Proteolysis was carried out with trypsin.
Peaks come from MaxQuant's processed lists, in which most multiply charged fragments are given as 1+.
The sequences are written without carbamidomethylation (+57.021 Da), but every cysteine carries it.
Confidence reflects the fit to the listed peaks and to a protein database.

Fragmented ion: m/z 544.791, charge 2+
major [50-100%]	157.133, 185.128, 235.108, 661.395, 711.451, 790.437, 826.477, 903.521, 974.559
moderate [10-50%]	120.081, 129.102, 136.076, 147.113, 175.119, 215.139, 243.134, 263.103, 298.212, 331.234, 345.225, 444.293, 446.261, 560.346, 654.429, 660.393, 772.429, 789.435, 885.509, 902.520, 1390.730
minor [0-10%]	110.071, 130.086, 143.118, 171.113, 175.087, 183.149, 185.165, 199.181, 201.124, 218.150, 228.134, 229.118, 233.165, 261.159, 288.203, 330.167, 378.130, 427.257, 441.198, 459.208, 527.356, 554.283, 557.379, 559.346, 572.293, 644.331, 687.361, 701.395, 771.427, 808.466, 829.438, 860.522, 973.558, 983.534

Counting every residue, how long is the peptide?
10 amino acid residues.

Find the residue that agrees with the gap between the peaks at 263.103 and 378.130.
The match is aspartate (D): gap 115.027, residue mass 115.027.

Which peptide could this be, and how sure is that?
- DFDGPIVGLR (very high)

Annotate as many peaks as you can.
Imm-F: 120.081
y1+: 175.119
a2+: 235.108
b2+: 263.103
y2+: 288.203
y3+: 345.225
b3+: 378.130
y4+: 444.293
y5+: 557.379
y6+: 654.429
y7+: 711.451
y8-H2O+: 808.466
y8+: 826.477

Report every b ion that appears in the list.
b2 and b3.

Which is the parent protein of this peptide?
Uncharacterized protein LOC104242497 isoform X1 (LOC104242497, A0A1U7XV30, Nicotiana sylvestris), residues 385 to 394 (shared; other genes: 4).